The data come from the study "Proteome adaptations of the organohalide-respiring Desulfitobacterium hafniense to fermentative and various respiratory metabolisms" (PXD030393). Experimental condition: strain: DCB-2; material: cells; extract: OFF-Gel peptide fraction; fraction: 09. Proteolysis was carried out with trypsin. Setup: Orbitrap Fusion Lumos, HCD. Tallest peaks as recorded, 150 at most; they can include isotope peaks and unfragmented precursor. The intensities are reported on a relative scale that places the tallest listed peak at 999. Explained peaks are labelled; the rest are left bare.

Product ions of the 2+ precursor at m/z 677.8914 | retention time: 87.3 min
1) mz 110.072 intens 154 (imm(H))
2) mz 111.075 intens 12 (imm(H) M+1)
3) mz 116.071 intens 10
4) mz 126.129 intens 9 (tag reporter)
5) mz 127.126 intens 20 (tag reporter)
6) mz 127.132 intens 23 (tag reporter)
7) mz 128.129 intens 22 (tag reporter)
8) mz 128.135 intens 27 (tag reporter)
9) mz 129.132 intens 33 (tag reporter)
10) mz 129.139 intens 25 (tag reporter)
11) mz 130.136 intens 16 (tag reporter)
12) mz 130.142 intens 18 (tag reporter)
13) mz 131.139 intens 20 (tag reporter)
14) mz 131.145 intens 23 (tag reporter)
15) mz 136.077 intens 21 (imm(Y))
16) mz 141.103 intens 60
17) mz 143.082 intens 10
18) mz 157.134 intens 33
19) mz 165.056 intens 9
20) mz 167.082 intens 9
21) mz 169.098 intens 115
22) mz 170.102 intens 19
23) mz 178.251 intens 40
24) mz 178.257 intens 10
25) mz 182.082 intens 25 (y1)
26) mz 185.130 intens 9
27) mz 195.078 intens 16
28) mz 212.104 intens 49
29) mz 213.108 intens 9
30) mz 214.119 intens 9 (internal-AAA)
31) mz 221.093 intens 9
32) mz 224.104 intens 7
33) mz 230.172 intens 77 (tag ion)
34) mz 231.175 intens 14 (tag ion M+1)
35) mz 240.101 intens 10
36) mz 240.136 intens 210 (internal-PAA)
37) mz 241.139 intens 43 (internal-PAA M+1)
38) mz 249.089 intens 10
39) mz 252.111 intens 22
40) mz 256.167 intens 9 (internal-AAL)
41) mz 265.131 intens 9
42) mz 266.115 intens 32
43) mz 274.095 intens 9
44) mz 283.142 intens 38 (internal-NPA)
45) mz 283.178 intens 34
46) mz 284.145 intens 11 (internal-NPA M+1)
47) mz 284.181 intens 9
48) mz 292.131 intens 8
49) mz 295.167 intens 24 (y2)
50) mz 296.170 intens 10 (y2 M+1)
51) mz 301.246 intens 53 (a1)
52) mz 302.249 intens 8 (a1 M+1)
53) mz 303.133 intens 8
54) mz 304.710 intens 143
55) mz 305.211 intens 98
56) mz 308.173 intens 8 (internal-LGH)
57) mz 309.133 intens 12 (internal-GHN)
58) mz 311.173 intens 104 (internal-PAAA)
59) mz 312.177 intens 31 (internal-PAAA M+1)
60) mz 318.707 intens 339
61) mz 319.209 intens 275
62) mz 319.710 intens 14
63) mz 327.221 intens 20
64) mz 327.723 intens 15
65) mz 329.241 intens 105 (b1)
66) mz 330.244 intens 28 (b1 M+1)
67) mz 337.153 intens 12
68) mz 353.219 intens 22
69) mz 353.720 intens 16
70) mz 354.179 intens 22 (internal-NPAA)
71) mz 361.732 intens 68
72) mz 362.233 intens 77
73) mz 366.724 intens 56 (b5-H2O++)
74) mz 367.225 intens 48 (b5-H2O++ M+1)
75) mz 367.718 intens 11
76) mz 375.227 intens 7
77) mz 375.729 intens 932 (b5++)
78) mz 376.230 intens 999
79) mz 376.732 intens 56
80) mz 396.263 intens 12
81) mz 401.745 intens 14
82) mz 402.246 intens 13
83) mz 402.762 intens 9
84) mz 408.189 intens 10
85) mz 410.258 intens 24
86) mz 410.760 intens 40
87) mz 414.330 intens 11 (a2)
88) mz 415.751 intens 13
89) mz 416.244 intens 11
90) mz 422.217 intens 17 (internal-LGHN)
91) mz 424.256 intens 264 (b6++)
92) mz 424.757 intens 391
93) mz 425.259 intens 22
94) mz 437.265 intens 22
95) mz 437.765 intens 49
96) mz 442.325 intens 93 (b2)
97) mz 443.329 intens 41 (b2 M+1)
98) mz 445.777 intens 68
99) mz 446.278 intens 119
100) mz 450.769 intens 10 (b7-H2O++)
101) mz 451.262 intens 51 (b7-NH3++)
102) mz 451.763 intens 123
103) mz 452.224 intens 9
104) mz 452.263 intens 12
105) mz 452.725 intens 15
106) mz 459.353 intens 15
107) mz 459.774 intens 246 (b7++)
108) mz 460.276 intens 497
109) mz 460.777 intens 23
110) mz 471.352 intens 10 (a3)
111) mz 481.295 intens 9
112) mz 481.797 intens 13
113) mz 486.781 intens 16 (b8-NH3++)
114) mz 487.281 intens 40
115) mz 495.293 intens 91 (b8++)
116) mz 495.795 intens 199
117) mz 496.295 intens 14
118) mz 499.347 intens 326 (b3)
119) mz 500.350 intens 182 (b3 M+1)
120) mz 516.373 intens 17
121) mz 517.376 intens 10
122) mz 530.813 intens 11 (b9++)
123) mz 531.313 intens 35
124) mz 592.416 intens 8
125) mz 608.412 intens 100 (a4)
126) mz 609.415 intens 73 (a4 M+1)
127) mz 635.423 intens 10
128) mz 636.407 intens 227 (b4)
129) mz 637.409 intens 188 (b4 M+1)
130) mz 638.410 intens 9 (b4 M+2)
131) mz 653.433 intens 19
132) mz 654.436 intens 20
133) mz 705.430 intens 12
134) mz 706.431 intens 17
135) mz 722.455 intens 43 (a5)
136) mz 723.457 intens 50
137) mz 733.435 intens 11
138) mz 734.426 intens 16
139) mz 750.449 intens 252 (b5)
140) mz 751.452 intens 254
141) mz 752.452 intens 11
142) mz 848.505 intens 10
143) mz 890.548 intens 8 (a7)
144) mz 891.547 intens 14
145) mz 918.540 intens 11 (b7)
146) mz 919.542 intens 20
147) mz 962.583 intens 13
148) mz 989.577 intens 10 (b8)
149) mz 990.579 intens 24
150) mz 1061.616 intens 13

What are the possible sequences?
[+229.1629]-VLGHNPAAALY
Estimated probability: 0.99
Other possibilities: none found